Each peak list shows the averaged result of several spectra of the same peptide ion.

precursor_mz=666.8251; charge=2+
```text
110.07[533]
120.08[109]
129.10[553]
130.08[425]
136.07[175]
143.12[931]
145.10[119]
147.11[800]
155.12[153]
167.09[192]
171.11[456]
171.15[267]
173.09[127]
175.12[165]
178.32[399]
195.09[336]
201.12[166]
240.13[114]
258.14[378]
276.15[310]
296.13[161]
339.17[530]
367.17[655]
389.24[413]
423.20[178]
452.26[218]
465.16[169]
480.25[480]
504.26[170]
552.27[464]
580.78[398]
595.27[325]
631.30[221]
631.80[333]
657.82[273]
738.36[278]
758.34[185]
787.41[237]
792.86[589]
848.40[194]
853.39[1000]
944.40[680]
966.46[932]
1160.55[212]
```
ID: ATGHIDYADLEK
Estimated confidence: high, 99%
PTMs: none
Theoretical neutral mass: 1331.6357 Da
Intensity explained: 76%
Bond coverage: 11 of 11
From protein: Serine hydroxymethyltransferase (glyA, P0A825)
Organism: Escherichia coli
Order not shown by the fragments: none
Peak identities: [(147.11, "y1"), (276.15, "y2"), (389.24, "y3"), (504.26, "y4"), (738.36, "y6"), (853.39, "y7"), (966.46, "y8"), (552.27, "y9^2"), (1160.55, "y10"), (580.78, "y10^2"), (631.30, "y11^2"), (173.09, "b2"), (367.17, "b4"), (480.25, "b5"), (595.27, "b6"), (758.34, "b7"), (944.40, "b9"), (129.10, "y1-H2O"), (130.08, "y1-NH3"), (258.14, "y2-H2O"), (145.10, "a2"), (339.17, "a4"), (452.26, "a5"), (657.82, "p-H2O^2"), (167.09, "internal-GH-CO"), (195.09, "internal-GH"), (296.13, "internal-TGH"), (423.20, "internal-GHID"), (465.16, "internal-DYAD"), (110.07, "H immonium"), (136.07, "Y immonium"), (631.80, "y11^2 13C")]

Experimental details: The specimen is from Escherichia coli. Tandem mass spectra were obtained by HCD.